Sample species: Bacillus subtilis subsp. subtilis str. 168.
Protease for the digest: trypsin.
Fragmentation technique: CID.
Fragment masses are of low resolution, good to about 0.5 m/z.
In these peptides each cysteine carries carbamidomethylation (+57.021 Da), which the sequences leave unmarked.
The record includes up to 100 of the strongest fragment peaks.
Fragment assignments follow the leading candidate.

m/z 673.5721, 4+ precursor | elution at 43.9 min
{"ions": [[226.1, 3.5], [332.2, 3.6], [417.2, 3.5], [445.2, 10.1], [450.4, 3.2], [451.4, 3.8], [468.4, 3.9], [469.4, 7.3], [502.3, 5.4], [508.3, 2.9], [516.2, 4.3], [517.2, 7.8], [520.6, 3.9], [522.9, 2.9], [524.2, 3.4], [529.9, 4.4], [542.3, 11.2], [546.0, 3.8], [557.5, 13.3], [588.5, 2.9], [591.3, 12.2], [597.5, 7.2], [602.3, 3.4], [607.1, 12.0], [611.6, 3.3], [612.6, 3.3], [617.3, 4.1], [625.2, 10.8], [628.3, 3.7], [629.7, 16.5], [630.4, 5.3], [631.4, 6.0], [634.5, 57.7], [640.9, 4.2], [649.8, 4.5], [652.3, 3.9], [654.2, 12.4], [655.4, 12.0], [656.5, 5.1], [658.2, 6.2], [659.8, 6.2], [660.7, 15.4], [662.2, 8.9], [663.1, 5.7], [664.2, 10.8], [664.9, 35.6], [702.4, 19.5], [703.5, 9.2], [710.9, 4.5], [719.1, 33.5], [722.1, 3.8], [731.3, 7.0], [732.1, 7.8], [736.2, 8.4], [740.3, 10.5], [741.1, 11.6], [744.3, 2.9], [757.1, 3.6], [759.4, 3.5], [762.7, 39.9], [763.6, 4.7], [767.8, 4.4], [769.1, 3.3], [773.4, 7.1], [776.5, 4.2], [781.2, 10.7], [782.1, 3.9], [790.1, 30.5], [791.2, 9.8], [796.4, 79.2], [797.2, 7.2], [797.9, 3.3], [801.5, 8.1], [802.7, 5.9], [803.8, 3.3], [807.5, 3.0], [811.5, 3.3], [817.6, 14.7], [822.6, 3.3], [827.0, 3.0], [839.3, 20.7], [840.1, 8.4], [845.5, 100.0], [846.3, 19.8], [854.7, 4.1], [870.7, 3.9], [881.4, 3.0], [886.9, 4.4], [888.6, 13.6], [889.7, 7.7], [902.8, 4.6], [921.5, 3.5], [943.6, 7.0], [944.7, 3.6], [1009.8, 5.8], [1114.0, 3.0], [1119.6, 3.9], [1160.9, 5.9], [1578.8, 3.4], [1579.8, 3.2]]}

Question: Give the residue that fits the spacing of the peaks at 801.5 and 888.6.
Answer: The distance between the peaks is 87.1, which fits the residue mass of serine (S), 87.0.

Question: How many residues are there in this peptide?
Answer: It has 23 residues.

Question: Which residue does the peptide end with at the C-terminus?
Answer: Lysine, symbol K.

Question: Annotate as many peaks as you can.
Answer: 502.3 = y4; 631.4 = y5; 702.4 = y6; 801.5 = y7; 888.6 = y8; 557.5 = y10^2+; 607.1 = y11^2+; 736.2 = y13^2+; 817.6 = y14^2+; 591.3 = y15^3+; 943.6 = y16^2+; 629.7 = y16^3+; 719.1 = y18^3+; 762.7 = y19^3+; 796.4 = y20^3+; 845.5 = y21^3+; 921.5 = b8; 740.3 = b12^2+; 1578.8 = b13; 790.1 = b13^2+; 664.2 = b17^3+; 445.2 = y8^2+ or b11-18^3+; 781.2 = b13-18^2+ or b13-17^2+; 703.5 = y6 iso1; 889.7 = y8 iso1; 1579.8 = b13 iso1

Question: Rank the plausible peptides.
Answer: GTFTMHMDHYEEVPKSVAEEIIK
Confidence: 99%

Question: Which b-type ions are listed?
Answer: b8, b12, b13 and b17.

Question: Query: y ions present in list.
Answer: y4, y5, y6, y7, y8, y10, y11, y13, y14, y15, y16, y18, y19, y20 and y21.

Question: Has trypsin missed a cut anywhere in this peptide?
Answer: Yes, 1; the enzyme did not cut after K15.

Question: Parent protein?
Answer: Elongation factor G (fusA, P80868), residues 665 to 687.